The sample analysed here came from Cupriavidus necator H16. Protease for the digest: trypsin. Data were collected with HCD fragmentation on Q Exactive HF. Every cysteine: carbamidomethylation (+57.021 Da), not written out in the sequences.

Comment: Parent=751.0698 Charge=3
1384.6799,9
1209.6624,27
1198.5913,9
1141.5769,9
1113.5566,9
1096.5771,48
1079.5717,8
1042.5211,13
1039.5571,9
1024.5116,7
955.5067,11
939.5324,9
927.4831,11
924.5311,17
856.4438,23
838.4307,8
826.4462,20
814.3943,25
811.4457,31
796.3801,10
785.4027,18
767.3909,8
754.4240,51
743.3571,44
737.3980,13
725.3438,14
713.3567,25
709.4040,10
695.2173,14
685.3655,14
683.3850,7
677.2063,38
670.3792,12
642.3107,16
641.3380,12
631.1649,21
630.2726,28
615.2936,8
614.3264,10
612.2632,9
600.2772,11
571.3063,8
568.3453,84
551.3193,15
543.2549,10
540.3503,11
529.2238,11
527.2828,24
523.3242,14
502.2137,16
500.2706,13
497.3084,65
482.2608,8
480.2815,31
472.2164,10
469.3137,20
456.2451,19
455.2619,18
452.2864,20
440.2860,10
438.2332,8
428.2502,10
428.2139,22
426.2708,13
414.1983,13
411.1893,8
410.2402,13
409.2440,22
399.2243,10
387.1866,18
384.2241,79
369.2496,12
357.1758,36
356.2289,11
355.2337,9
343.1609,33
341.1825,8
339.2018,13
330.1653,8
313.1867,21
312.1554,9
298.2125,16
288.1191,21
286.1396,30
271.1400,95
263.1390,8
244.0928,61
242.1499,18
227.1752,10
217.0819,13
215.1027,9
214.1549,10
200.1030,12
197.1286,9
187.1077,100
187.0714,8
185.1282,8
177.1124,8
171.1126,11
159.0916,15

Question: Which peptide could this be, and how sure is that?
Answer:
1. AAQLLAWGLDGLITDAVDQIAP: 0.99

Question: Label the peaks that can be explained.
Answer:
159.0916: W immonium
187.1077: y2
271.1400: b3
286.1396: int(GLD)
288.1191: int(TDA)
298.2125: int(LLA)
312.1554: int(ITD-H2O)
313.1867: int(AQL)
330.1653: int(ITD)
343.1609: int(VDQ)
355.2337: int(QLL)
356.2289: a4
357.1758: int(DQI)
384.2241: b4
387.1866: int(TDAV)
399.2243: int(LDGL)
410.2402: y4-H2O
414.1983: int(AVDQ)
426.2708: int(AQLL)
428.2139: int(DQIA)
428.2502: y4
456.2451: int(VDQI)
469.3137: a5
472.2164: int(WGLD)
480.2815: b5-NH3
497.3084: b5
540.3503: a6
551.3193: b6-NH3
568.3453: b6
737.3980: b7-NH3
754.4240: b7
811.4457: b8
924.5311: b9
1039.5571: b10
1096.5771: b11
1209.6624: b12

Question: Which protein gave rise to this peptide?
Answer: Glycerophosphodiester phosphodiesterase (ugpQ, Q0K999), residues 227 to 248.

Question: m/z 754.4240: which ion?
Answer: m/z 754.4240 is due to b7, that is, the first 7 residues (AAQLLAW), charge 1+.

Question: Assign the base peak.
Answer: Peak at m/z 187.1077, assigned y2: the last 2 residues (AP), charge 1+.